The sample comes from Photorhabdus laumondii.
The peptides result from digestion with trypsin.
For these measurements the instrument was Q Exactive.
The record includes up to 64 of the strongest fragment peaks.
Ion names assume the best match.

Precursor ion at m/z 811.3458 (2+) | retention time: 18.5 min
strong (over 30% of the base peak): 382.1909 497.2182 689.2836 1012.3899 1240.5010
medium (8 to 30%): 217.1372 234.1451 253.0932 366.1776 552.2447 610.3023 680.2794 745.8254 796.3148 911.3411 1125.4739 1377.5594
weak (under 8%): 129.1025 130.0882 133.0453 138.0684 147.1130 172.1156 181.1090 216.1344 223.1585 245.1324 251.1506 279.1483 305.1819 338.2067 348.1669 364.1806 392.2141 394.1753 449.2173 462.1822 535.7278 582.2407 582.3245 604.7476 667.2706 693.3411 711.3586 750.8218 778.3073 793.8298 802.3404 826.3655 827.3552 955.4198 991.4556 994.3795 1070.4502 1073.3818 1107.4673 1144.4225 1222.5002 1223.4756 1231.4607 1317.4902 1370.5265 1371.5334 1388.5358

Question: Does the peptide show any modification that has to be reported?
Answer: Yes, modified as follows: carbamidomethylation on C10.

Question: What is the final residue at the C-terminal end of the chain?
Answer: Lysine, symbol K.

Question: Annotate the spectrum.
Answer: y(1)+ +K 147.1130 | y(2)+ +S 234.1451 | y(3)+ +A 305.1819 | y(4)+ +S 392.2141 | y(5)+ +C(+57.02) 552.2447 | y(6)+ +D 667.2706 | y(7)+ +E 796.3148 | y(8)+ +D 911.3411 | y(9)+ +T 1012.3899 | y(10)+ +I 1125.4739 | y(11)+ +D 1240.5010 | y(12)+ +H 1377.5594 | y(12)++ 689.2836 | y(13)++ +L 745.8254 | b(2)+ +ML 245.1324 | b(3)+ +H 382.1909 | b(4)+ +D 497.2182 | b(5)+ +I 610.3023 | b(8)+ +TDE 955.4198 | b(9)+ +D 1070.4502 | b(9)++ 535.7278 | b(12)+ +C(+57.02)SA 1388.5358 | y(1)-H2O+ 129.1025 | y(1)-NH3+ 130.0882 | y(2)-H2O+ 216.1344 | y(7)-H2O+ 778.3073 | y(9)-H2O+ 994.3795 | y(10)-H2O+ 1107.4673 | y(11)-H2O+ 1222.5002 | y(11)-NH3+ 1223.4756 | y(12)-H2O++ 680.2794 | b(3)-H2O+ 364.1806 | b(6)-H2O+ 693.3411 | b(12)-H2O+ 1370.5265 | a(2)+ 217.1372 | parent-H2O++ 802.3404 | internal LH-CO 223.1585 | internal LH 251.1506 | internal HD 253.0932 | internal LHD 366.1776 | immonium C(cam) 133.0453 | b(12)-H2O+ iso1 1371.5334

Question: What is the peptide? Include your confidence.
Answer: MLHDITDEDC(+57.02)SASK - secure, 99%

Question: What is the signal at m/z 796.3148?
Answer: The peak at m/z 796.3148 belongs to y(7)+, i.e. the last 7 residues (EDCSASK), charge 1+.

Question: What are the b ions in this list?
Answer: b2, b3, b4, b5, b8, b9 and b12.